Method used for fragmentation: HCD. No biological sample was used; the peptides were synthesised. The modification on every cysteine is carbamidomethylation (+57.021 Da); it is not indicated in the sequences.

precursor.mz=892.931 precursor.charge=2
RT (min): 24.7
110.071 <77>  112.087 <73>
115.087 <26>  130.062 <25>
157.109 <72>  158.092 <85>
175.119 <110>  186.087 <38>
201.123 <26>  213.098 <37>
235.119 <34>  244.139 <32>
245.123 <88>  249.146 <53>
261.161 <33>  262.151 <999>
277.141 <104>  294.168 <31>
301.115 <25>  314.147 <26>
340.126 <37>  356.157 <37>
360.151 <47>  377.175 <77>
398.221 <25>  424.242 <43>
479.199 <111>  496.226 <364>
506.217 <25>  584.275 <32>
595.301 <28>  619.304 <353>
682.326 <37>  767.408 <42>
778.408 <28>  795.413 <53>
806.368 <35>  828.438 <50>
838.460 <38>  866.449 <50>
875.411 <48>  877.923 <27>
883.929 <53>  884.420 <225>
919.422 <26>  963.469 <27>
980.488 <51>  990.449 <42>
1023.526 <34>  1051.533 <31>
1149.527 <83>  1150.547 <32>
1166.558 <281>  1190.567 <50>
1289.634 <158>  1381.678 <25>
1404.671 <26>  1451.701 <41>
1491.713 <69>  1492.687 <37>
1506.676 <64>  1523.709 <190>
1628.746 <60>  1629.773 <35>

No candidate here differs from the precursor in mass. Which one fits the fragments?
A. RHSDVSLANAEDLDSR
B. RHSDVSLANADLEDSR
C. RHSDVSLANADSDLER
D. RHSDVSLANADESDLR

The peptide is RHSDVSLANADLEDSR (B).

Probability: 99%
What each peak is: 110.071: immonium H, 112.087: immonium R-NH3, 157.109: y(1)-H2O, 158.092: y(1)-NH3, 175.119: y(1), 186.087: int(AN), 201.123: int(SL), 244.139: y(2)-H2O, 245.123: y(2)-NH3, 262.151: y(2), 277.141: b(2)-NH3, 294.168: b(2), 301.115: int(NAD), 340.126: int(HSD), 360.151: y(3)-NH3, 377.175: y(3), 479.199: b(4)-NH3, 496.226: b(4), 506.217: y(4), 595.301: b(5), 619.304: y(5), 682.326: b(6), 795.413: b(7), 806.368: y(15)-NH3^2+, 866.449: b(8), 883.929: prec-H2O^2+, 884.420: prec-NH3^2+, 919.422: y(8), 963.469: b(9)-NH3, 980.488: b(9), 990.449: y(9), 1051.533: b(10), 1149.527: b(11)-NH3, 1166.558: b(11), 1190.567: y(11), 1289.634: y(12), 1404.671: y(13), 1506.676: b(14)-NH3, 1523.709: b(14), 1628.746: y(15)